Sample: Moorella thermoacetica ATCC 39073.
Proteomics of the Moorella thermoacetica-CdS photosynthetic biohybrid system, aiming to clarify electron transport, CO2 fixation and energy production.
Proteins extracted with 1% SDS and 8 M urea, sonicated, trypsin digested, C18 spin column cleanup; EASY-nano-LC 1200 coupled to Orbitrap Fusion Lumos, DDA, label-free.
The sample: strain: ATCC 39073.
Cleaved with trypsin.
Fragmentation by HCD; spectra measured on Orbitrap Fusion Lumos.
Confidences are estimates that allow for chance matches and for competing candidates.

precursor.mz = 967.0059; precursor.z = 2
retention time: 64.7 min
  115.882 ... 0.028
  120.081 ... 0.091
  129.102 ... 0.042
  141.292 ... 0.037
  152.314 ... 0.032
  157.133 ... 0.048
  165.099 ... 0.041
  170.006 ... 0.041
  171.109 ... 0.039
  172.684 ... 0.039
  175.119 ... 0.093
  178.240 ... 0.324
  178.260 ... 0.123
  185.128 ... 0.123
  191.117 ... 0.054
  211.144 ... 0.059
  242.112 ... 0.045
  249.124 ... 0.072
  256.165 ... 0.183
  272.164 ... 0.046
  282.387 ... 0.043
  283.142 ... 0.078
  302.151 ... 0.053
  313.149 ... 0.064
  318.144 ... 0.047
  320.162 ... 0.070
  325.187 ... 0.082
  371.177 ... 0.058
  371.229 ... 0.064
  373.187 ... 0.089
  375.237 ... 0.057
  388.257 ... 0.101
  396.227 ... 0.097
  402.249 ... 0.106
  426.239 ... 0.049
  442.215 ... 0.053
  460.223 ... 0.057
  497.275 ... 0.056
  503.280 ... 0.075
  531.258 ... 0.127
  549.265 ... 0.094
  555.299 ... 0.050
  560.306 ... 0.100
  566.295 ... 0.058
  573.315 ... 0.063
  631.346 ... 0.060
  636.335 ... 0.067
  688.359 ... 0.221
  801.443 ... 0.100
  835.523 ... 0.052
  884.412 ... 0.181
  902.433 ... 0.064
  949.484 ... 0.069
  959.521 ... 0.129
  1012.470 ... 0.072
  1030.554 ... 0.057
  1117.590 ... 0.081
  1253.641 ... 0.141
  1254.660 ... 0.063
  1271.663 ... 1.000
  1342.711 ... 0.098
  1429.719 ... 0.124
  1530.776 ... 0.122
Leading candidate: IAAFTSAPGSAGTLGAGDQIK
Reliability: almost certain, 99%
Theoretical neutral mass: 1931.9953 Da | Error: +1.0 ppm | Bond coverage: 15 of 20 | Neutral mass: 1931.997 Da
What each peak is: 388.26: y3, 503.28: y4, 560.31: y5, 631.35: y6, 688.36: y7, 801.44: y8, 959.52: y10, 1030.55: y11, 1117.59: y12, 1271.66: y14, 636.34: y14(2+), 1342.71: y15, 1429.72: y16, 1530.78: y17, 185.13: b2, 256.17: b3, 129.10: y1-H2O, 371.23: y3-NH3, 1253.64: y14-H2O, 157.13: a2, 242.11: int(PGS), 249.12: int(FT), 302.15: int(AFT-H2O), 313.15: int(SAPG), 320.16: int(AFT), 120.08: immonium F